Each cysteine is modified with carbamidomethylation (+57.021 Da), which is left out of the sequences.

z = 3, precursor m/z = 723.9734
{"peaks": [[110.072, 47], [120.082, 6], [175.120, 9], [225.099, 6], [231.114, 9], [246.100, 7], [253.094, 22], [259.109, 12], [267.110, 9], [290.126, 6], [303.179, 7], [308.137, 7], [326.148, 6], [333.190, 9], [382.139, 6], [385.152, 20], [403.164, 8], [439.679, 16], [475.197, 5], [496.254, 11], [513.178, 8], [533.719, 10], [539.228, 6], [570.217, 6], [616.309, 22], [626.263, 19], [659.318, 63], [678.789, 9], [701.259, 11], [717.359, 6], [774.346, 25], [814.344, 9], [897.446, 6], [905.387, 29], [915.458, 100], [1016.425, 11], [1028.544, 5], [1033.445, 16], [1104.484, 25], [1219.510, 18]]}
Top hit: TSHEDMIHDAQMDYYGTR [0.99]
Mods: none
Formula: C90H132N26O33S2
Error: +4.2 ppm
Intensity explained: 59%
Cleavages seen: 13 of 17
Neutral mass: 2168.898 Da
Residues the ladder does not order: T1-H3, E4-D5, G16-T17
Explained peaks: [(110.07, "imm H"), (175.12, "y(1)"), (225.10, "internal SH"), (253.09, "internal HD"), (267.11, "internal HE"), (308.14, "b(3)-H2O"), (326.15, "b(3)"), (333.19, "y(3)"), (382.14, "internal HED"), (496.25, "y(4)"), (513.18, "internal HEDM"), (533.72, "b(9)(2+)"), (570.22, "b(5)"), (659.32, "y(5)"), (678.79, "y(11)(2+)"), (701.26, "b(6)"), (774.35, "y(6)"), (814.34, "b(7)"), (905.39, "y(7)"), (1016.43, "y(8)-NH3"), (1033.45, "y(8)"), (1104.48, "y(9)"), (1219.51, "y(10)")]

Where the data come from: The sample was obtained from Homo sapiens. Fragmentation technique: HCD.